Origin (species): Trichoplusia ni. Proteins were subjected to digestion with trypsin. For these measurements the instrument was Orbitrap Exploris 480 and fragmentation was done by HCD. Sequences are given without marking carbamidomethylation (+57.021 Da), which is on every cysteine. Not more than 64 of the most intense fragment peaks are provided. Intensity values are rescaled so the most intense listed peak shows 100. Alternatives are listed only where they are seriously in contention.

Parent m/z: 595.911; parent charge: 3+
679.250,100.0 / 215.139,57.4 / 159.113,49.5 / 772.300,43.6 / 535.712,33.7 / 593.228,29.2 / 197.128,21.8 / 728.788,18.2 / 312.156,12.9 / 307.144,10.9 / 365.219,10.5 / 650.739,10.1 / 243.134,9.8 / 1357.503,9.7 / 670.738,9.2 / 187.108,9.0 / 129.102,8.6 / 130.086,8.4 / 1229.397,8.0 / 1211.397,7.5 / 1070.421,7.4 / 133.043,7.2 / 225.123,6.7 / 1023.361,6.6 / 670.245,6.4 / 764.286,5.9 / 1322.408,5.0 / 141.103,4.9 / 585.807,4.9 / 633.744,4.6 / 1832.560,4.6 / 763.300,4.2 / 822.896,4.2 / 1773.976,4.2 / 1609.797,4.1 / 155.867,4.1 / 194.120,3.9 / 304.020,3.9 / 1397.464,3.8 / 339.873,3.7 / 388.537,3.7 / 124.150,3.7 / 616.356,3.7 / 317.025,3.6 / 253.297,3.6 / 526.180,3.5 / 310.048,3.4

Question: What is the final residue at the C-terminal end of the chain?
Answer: Lysine, K.

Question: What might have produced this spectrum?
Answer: ELSVGDDGCERCTCK, almost certain, 99%

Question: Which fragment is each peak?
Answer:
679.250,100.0 y11 2+ / 215.139,57.4 a2 / 159.113,49.5 internal SV-CO / 772.300,43.6 y13 2+ / 535.712,33.7 y8 2+ / 593.228,29.2 y9 2+ / 197.128,21.8 n/a / 728.788,18.2 y12 2+ / 312.156,12.9 b3-H2O / 307.144,10.9 y2 / 365.219,10.5 n/a / 650.739,10.1 y10 2+ / 243.134,9.8 b2 / 1357.503,9.7 y11 / 670.738,9.2 y11-NH3 2+ / 187.108,9.0 internal SV / 129.102,8.6 y1-H2O / 130.086,8.4 y1-NH3 / 1229.397,8.0 n/a / 1211.397,7.5 n/a / 1070.421,7.4 y8 / 133.043,7.2 C(cam) immonium / 225.123,6.7 b2-H2O / 1023.361,6.6 n/a / 670.245,6.4 y11-H2O 2+ / 764.286,5.9 n/a / 1322.408,5.0 n/a / 141.103,4.9 n/a / 585.807,4.9 n/a / 633.744,4.6 n/a / 1832.560,4.6 n/a / 763.300,4.2 y13-H2O 2+ / 822.896,4.2 n/a / 1773.976,4.2 n/a / 1609.797,4.1 n/a / 155.867,4.1 n/a / 194.120,3.9 n/a / 304.020,3.9 n/a / 1397.464,3.8 n/a / 339.873,3.7 n/a / 388.537,3.7 n/a / 124.150,3.7 n/a / 616.356,3.7 n/a / 317.025,3.6 n/a / 253.297,3.6 n/a / 526.180,3.5 n/a / 310.048,3.4 n/a

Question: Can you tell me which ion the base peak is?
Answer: m/z 679.250 is assigned as y11 2+, that is, the last 11 residues (GDDGCERCTCK), charge 2+.

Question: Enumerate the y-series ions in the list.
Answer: y2, y8, y9, y10, y11, y12 and y13.

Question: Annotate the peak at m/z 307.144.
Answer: Ion: y2. m/z: 307.144. Corresponds to the last 2 residues (CK), charge 1+.